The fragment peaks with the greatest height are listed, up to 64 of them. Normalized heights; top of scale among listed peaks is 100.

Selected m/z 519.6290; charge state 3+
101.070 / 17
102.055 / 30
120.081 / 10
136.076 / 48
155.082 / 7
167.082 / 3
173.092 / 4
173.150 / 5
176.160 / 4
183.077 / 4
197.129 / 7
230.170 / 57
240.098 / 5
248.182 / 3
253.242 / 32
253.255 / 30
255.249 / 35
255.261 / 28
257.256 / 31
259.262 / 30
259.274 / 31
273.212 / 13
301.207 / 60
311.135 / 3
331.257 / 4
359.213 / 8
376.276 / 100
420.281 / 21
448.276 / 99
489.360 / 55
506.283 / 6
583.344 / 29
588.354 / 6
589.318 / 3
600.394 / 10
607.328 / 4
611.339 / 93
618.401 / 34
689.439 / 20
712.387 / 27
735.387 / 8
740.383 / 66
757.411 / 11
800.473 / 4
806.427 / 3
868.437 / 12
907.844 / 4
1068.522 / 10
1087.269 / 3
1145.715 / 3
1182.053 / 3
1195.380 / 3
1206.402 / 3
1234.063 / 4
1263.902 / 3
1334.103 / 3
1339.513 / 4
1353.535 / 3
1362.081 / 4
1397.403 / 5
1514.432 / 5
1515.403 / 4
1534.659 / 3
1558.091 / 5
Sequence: [TMT6plex]-AFYEQAEIK[TMT6plex] (confidence 99%)
Modified residues: a TMT 6/10/11-plex tag on the N-terminus and a TMT 6/10/11-plex tag on K9; Theoretical neutral mass: 1555.8652 Da; Precursor error: -0.0 ppm; Intensity explained: 68%; Stretches of unproven order: none
Fragment matches:
376.276 → y1
489.360 → y2
618.401 → y3
689.439 → y4
301.207 → b1
448.276 → b2
611.339 → b3
740.383 → b4
868.437 → b5
1068.522 → b7
600.394 → y3-H2O
800.473 → y5-NH3
273.212 → a1
420.281 → a2
583.344 → a3
712.387 → a4
101.070 → imm Q
102.055 → imm E
120.081 → imm F
136.076 → imm Y
230.170 → intact tag

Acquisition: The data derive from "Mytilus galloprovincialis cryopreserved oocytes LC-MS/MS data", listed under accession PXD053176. The specimen is from Mytilus galloprovincialis. Sample conditions: material: oocytes; multiplexed conditions: seawater control, DMSO 1.5 M, ethylene glycol 1.5 M, each cryoprotectant with flash freezing or monitored slow freezing; fraction: 4. Digest: trypsin. The data come from LTQ Orbitrap Elite.